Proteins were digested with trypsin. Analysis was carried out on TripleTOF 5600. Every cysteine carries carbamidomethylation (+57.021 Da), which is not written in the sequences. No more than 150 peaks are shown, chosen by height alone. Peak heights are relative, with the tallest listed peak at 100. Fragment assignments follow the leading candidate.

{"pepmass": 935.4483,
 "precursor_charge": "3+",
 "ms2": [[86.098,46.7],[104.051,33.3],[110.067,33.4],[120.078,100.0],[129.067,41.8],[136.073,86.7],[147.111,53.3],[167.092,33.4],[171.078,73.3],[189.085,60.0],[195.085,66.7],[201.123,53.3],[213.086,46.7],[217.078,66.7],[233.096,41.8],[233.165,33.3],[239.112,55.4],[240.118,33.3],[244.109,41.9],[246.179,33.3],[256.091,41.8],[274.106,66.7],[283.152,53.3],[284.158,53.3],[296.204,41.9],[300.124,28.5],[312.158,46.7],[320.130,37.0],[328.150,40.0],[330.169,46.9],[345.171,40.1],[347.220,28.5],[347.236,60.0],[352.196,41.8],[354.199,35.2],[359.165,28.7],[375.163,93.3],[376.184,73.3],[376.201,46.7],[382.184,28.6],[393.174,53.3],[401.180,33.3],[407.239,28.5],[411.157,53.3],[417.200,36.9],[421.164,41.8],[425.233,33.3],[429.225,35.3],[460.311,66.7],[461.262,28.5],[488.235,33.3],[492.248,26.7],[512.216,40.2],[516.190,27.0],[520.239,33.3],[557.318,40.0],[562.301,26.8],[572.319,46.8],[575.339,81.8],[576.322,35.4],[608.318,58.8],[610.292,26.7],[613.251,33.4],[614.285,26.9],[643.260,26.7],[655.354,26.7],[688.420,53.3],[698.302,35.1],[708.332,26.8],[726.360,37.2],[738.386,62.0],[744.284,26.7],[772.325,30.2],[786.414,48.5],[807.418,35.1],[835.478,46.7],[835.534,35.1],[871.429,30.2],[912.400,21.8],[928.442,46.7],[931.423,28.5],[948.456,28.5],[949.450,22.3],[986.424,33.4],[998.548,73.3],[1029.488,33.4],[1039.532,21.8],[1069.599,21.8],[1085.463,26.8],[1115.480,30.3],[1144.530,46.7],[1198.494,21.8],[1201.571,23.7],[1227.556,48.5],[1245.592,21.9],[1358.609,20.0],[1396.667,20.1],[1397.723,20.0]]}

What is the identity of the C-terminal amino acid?
Lysine, symbol K.

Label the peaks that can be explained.
147.111 is y1; 246.179 is y2; 347.220 is y3; 460.311 is y4; 575.339 is y5; 688.420 is y6; 835.478 is y7; 998.548 is y8; 1069.599 is y9; 217.078 is b2; 274.106 is b3; 421.164 is b4; 520.239 is b5; 871.429 is b8; 928.442 is b9; 1029.488 is b10; 1144.530 is b11; 1245.592 is b12; 1115.480 is b20^2; 557.318 is y5-H2O; 256.091 is b3-H2O; 1227.556 is b12-H2O; 614.285 is b12-H2O^2; 1358.609 is b13-H2O; 189.085 is a2; 393.174 is a4; 352.196 is internal-ITH; 376.184 is internal-FLD; 411.157 is internal-HGTD; 86.098 is immonium L/I; 104.051 is immonium M; 120.078 is immonium F; 136.073 is immonium Y

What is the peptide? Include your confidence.
1. TDGFVITHGTDTMEETAYFLDLTVK - 99%

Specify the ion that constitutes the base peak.
m/z 120.078, ion immonium F, the immonium ion of phenylalanine.

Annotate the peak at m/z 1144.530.
m/z 1144.530 corresponds to b11, i.e. the first 11 residues (TDGFVITHGTD), charge 1+.